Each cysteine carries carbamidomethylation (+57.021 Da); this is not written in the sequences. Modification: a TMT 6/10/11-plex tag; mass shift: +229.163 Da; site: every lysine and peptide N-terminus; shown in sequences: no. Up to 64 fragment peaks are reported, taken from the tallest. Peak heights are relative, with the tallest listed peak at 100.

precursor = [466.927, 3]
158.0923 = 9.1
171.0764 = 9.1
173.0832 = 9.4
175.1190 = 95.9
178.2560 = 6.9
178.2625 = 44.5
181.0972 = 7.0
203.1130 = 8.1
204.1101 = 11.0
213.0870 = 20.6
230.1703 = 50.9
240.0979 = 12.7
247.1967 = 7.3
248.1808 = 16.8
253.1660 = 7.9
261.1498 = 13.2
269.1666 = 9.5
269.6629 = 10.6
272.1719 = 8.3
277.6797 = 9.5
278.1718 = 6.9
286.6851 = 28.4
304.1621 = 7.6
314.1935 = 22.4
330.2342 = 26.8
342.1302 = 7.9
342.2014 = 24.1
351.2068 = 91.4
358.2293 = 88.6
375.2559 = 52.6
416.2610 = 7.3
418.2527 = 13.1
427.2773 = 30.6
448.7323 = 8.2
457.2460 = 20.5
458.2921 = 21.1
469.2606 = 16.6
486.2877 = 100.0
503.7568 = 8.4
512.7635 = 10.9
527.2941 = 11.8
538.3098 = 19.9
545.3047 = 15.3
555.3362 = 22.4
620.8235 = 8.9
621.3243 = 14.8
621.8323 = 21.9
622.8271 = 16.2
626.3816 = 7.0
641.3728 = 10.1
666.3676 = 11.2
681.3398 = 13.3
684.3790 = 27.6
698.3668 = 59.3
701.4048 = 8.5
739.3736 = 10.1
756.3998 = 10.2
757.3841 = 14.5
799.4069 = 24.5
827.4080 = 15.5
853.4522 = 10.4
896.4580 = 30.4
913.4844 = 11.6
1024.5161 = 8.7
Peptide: QQPDEQLRR (confident)
Calculated monoisotopic mass: 1397.7578 Da
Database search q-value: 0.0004
Protein match: Heterogeneous nuclear ribonucleoprotein L (Hnrnpl, A0A8C2L885)
Position in protein: 20-28
Neutral mass: 1397.759 Da
Order not fixed by the main ion series: P3-D4, Q6-R8
Labelled peaks: y1-NH3 158.0923; y1 175.1190; internal-PD 213.0870; tag ion 230.1703; y4-NH3++ 278.1718; y4++ 286.6851; y2-NH3 314.1935; a1 330.2342; internal-PDE 342.1302; y5-H2O++ 342.2014; y5++ 351.2068; b1 358.2293; y3-NH3 427.2773; y7-NH3++ 448.7323; y7++ 457.2460; a2 458.2921; b2-NH3 469.2606; b2 486.2877; y8-NH3++ 512.7635; internal-EQLR 527.2941; b4-NH3 681.3398; y5-NH3 684.3790; b4 698.3668; y5 701.4048; internal-PDEQLR 739.3736; y6-NH3 799.4069; b5 827.4080; y7-NH3 896.4580; y7 913.4844; y8-NH3 1024.5161

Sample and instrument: Sampled organism(s): Cricetulus griseus. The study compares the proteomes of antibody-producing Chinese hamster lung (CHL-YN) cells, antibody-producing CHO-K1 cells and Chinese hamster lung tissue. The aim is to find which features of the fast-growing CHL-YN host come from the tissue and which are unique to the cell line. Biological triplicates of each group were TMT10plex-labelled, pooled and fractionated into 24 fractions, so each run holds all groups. Conditions of this sample: tmt channels: CHO-K1-IgG cells, CHL-YN-IgG cells, lung tissue (triplicates); fraction: 23. For digestion, trypsin was used. MS2 spectra: HCD, acquired on Orbitrap Fusion Lumos.